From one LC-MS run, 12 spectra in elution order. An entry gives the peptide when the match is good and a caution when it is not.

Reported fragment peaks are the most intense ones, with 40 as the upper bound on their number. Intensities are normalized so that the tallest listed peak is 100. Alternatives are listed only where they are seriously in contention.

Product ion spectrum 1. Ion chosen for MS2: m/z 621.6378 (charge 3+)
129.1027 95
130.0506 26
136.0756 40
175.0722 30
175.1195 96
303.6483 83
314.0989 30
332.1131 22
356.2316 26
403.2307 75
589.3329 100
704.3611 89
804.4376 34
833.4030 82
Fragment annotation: y1 175.12, y3 403.23, y5 589.33, y6 704.36, y7 833.40, b3 332.11, b3-H2O 314.10, a2 175.07, internal-KAGV 356.23
Peptide call: DSEIKAGVTEEDSVLDR
Estimated probability: 0.90
Other possibilities: none in contention
Modifications: none | Calculated monoisotopic mass: 1861.8905 Da | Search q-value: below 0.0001

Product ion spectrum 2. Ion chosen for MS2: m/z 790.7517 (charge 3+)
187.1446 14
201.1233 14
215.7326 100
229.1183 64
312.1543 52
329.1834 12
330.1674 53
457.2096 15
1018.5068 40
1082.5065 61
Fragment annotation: y3 457.21, y9 1082.51, b2 229.12, b3 330.17, b3-H2O 312.15, a2 201.12, internal-TIN 329.18
Peptide call: IDTINFQTVKKPETAVQM[+15.9949]YK
Estimated probability: 0.60
Other possibilities: none in contention

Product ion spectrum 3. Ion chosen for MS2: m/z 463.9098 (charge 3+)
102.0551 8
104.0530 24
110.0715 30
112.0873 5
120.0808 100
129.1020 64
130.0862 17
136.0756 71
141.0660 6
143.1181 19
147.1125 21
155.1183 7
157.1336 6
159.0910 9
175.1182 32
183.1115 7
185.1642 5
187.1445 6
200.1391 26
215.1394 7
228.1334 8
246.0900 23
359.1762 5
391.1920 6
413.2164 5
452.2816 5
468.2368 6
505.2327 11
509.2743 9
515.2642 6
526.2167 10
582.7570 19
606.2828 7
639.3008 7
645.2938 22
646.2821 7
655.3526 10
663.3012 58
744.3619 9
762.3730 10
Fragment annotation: y1 175.12, y3 391.19, y4 505.23, y5 606.28, y6 663.30, y7 762.37, b2 246.09, b3 359.18, b5 515.26, y6-H2O 645.29, y6-NH3 646.28, y7-H2O 744.36, imm. E 102.06, imm. M 104.05, imm. R-NH3 112.09
Peptide call: MNLVGIVGTNSER
Estimated probability: 0.99
Other possibilities: none in contention
Modifications: none | Calculated monoisotopic mass: 1388.7082 Da | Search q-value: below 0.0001

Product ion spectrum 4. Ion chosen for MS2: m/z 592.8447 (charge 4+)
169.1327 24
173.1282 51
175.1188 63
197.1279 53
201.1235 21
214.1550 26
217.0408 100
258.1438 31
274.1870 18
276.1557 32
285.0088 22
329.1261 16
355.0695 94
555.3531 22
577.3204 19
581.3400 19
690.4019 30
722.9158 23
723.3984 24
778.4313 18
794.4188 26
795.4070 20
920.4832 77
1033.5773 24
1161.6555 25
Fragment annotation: y2 276.16, y5 577.32, y6 690.40, y9 1033.58, y10^2+ 581.34, y13^2+ 722.92, y2-H2O 258.14, b7-NH3 794.42, a2 214.16, internal-PV-CO 169.13, internal-IS-CO 173.13, internal-PV 197.13, internal-IS 201.12, internal-PC[+57.0215]A 329.13
Peptide call: QILKPC[+57.0215]AISPVKLTELTSIEK
Estimated probability: 0.90
Other possibilities: none in contention
Modifications: carbamidomethylation on C6 | Calculated monoisotopic mass: 2367.3447 Da | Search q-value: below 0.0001

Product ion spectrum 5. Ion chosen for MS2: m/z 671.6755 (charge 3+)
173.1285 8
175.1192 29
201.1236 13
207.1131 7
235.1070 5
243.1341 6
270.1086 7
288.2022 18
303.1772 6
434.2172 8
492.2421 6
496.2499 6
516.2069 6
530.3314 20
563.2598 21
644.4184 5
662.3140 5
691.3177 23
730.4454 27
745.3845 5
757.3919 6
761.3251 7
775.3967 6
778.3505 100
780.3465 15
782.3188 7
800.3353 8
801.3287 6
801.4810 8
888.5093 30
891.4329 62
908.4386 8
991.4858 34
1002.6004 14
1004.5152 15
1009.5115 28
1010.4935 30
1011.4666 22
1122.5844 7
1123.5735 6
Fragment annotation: y1 175.12, y2 303.18, y3 434.22, y4 563.26, y5 691.32, y6 778.35, y7 891.43, y8 1004.52, b2 235.11, b7 745.38, b10 1122.58, y6-NH3 761.33, b9-H2O 991.49, b9-H2O^2+ 496.25, a2 207.11, internal-SL-CO 173.13, internal-SL 201.12, internal-PGD 270.11
Peptide call: FSLKPGDYTIISQEMQR
Estimated probability: 0.99
Other possibilities: none in contention
Modifications: none | Calculated monoisotopic mass: 2012.0037 Da | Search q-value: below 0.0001

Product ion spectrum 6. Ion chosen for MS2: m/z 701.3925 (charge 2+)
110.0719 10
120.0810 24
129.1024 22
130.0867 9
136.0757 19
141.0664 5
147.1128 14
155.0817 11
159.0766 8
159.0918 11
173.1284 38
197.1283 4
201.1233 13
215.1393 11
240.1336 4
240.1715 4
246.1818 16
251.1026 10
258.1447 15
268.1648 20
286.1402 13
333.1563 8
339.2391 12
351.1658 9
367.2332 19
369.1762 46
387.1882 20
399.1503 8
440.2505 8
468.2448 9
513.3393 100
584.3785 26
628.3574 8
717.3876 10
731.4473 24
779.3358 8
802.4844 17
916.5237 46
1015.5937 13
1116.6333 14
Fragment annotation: y1 147.11, y2 246.18, y5 513.34, y6 584.38, y7 731.45, y8 802.48, y9 916.52, y10 1015.59, y11 1116.63, b3 286.14, b4 387.19, y1-H2O 129.10, y1-NH3 130.09, b4-H2O 369.18, b5-H2O 468.24, a3 258.14, internal-PG 155.08, internal-TV-CO 173.13, internal-IT-H2O 197.13, internal-TV 201.12, internal-IT 215.14, internal-PGI 268.16, internal-NAF 333.16, internal-PGIV 367.23, imm. F 120.08
Peptide call: DGITVNAFAPGIVK
Estimated probability: 0.99
Other possibilities: none in contention
Modifications: none | Calculated monoisotopic mass: 1400.7664 Da | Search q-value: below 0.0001

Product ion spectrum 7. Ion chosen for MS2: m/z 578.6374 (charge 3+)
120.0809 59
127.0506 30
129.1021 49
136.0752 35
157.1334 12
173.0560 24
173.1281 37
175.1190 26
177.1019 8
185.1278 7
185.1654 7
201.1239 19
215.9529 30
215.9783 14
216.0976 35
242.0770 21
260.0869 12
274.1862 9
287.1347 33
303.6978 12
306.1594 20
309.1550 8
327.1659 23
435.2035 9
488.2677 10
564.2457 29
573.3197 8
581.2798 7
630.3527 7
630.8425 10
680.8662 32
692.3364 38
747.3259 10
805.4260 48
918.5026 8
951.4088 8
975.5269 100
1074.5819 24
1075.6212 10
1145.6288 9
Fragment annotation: y1 175.12, y2 306.16, y3 435.20, y4 564.25, y5 692.34, y6 805.43, y7 918.50, y8 975.53, y8^2+ 488.27, y9 1074.58, y10 1145.63, y10^2+ 573.32, y11^2+ 630.35, y12^2+ 680.87, b2 173.06, b3 260.09, b3-H2O 242.08, internal-SL-CO 173.13, internal-SL 201.12, internal-TN 216.10, internal-TNA 287.13
Peptide call: GDSLTNAVGLLKEEMR via the M+1 peak
Estimated probability: 0.90
Other possibilities: none in contention
Modifications: none | Calculated monoisotopic mass: 1731.8825 Da

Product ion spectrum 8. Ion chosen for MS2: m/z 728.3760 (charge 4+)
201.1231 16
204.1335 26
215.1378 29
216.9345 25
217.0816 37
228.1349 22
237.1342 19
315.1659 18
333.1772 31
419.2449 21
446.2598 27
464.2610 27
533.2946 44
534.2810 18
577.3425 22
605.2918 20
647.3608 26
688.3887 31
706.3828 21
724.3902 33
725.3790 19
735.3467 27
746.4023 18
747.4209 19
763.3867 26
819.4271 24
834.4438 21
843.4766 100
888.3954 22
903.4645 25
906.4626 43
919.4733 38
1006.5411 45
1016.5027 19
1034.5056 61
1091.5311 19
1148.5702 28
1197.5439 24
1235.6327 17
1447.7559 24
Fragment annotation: y3 419.24, y4 534.28, y5 647.36, y7 843.48, y8 1006.54, y12 1447.76, y12^2+ 724.39, b2 237.13, b4 464.26, b5 577.34, b6 706.38, b8 834.44, b19^2+ 1034.51, b4-H2O 446.26, b6-H2O 688.39, internal-DT 217.08, internal-LN 228.13, internal-PDTKY 605.29
Peptide call: HVLNLEGANSAELDPDTKYPVIDIMR
Estimated probability: 0.90
Other possibilities: none in contention
Modifications: none | Calculated monoisotopic mass: 2909.4593 Da | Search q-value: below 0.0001
Probably co-isolated: ADKFSWISTGGGASMELLEGK/3 at m/z 728.69, with y2 204.13, b3 315.17, y3 333.18, b6 735.35, y7 819.43, y8 906.46, y12 1148.57

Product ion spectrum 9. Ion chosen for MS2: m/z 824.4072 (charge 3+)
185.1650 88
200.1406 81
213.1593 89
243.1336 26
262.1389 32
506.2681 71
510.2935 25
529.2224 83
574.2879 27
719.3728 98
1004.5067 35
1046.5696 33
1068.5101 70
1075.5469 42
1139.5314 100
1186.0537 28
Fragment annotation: y2 262.14, y4 506.27, y6 719.37, y9 1068.51, y10 1139.53, b2 213.16, y9-CH4SO 1004.51, y10-CH4SO 1075.55, b5-H2O 574.29, a2 185.17, internal-LE 243.13, internal-PSTNE 529.22
Peptide call: VLEYSVPSTNEIATTM[+15.9949]NVMLDK
Estimated probability: 0.90
Other possibilities: none in contention
Modifications: oxidation on M16 | Calculated monoisotopic mass: 2470.1971 Da | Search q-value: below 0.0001

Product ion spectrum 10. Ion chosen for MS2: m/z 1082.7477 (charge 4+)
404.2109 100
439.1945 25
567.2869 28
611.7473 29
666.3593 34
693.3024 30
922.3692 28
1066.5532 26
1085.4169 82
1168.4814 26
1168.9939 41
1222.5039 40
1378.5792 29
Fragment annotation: y4 404.21, y7 693.30, y9 922.37, y10 1085.42, y11 1222.50, y11^2+ 611.75, y13 1378.58, y21^2+ 1168.48, b4 567.29, b5 666.36, b9 1066.55, internal-YQF 439.19
Peptide call: KYQFVTIADWYQAAVAHPEIWTESDGVHYNDSSDEGAK
Estimated probability: 0.90
Other possibilities: none in contention
Modifications: none | Calculated monoisotopic mass: 4326.9770 Da | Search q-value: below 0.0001

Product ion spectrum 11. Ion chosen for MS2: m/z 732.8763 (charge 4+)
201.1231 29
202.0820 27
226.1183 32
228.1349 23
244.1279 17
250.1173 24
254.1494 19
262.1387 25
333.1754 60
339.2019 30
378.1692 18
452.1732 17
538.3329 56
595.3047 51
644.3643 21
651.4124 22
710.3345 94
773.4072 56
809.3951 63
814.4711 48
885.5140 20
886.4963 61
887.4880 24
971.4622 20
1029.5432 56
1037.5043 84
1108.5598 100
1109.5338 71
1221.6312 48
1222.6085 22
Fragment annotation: y2 262.14, y3 333.18, y5 595.30, y6 710.33, y7 809.40, y9 1037.50, y10 1108.56, y11 1221.63, b5 538.33, b6 651.41, b7 814.47, b8 885.51, y2-H2O 244.13, internal-SI 201.12, internal-NS 202.08, internal-PQ 226.12, internal-PQI 339.20, internal-SSNY 452.17
Peptide call: KAPQILYAGNSISSNYLADLVDYVADK
Estimated probability: 0.90
Other possibilities: none in contention
Modifications: none | Calculated monoisotopic mass: 2927.4917 Da | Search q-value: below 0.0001

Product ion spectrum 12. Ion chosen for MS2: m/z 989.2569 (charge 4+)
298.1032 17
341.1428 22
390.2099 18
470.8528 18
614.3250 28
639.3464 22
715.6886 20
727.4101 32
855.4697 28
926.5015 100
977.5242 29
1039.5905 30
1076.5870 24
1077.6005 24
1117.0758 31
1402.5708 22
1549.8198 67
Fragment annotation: y5 614.33, y6 727.41, y7 855.47, y8 926.50, y9 1039.59, y14 1549.82, b3-H2O 298.10
Peptide call: EADFWAGQSWREELIDMLVKPADNILAQLQQNPK
Estimated probability: 0.60
Other possibilities: none in contention

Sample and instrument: Sampled organism(s): Streptococcus mutans serotype C. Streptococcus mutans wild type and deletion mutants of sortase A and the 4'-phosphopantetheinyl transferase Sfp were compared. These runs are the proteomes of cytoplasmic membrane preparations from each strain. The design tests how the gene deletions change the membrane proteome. Recorded for this sample: material: cytoplasmic membrane; medium: Terleckyj defined medium; genotype: srtA deletion. Proteolysis was carried out with trypsin. Acquired on Q Exactive HF.